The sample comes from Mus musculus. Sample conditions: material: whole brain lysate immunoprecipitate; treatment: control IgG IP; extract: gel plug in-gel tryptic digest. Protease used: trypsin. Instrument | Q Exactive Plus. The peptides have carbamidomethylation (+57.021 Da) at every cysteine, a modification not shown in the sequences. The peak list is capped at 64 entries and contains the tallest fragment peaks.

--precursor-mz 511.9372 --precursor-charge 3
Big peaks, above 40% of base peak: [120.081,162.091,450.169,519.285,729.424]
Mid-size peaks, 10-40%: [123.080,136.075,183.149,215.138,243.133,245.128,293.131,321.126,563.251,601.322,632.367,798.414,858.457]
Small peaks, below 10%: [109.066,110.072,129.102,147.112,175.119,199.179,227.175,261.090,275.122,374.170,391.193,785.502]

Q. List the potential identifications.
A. (+26.02)-FM(+15.99)ELLEPLSERK
Probability: 90%
Other contenders: none close

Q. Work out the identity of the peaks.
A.
147.112: y1 +K
519.285: y4 +SER
632.367: y5 +L
729.424: y6 +P
858.457: y7 +E
321.126: b2 +(+26.02)-FM(+15.99)
450.169: b3 +E
563.251: b4 +L
129.102: y1-H2O
293.131: a2
199.179: int LL-CO
215.138: int EL-CO
227.175: int LL
243.133: int EL
120.081: imm(F)

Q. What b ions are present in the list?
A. b2, b3 and b4.